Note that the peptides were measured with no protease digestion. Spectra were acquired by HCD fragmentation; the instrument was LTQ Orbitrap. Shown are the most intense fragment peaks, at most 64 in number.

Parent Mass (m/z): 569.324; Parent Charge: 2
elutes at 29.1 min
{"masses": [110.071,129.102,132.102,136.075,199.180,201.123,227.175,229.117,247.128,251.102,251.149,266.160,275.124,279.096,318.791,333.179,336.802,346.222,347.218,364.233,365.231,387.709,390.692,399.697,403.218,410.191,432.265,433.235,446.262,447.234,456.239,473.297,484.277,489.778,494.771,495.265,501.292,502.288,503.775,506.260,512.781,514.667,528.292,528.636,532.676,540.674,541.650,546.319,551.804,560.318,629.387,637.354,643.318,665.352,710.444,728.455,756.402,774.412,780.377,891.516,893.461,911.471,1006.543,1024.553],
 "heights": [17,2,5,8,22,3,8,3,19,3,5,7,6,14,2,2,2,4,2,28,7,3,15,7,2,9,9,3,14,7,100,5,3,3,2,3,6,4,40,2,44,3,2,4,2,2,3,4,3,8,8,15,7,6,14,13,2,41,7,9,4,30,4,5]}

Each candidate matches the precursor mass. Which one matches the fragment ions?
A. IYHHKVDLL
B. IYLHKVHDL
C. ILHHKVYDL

C. Matching the b and y ions to the spectrum gives 7 for A, 8 for B and 20 for C.

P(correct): 0.99
Fragment ions:
ion	m/z
y1+	132.10
y2+	247.13
y3+	410.19
y5+	637.35
y6+	774.41
y6++	387.71
y7+	911.47
y7++	456.24
y8+	1024.55
y8++	512.78
b2+	227.18
b3+	364.23
b4+	501.29
b4++	251.15
b5+	629.39
b6+	728.46
b7+	891.52
b7++	446.26
b8+	1006.54
b8++	503.78
y2-H2O+	229.12
y6-H2O+	756.40
y7-H2O+	893.46
y7-H2O++	447.23
b3-H2O+	346.22
b6-H2O+	710.44
b8-H2O++	494.77
b8-NH3++	495.27
a2+	199.18
a4+	473.30
prec-H2O++	560.32
internal YD-CO	251.10
internal HK	266.16
internal HH	275.12
internal YD	279.10
internal HKV	365.23
internal HHK	403.22
internal HHKV	502.29
internal KVYD	506.26
internal HKVY	528.29
H immonium	110.07
Y immonium	136.08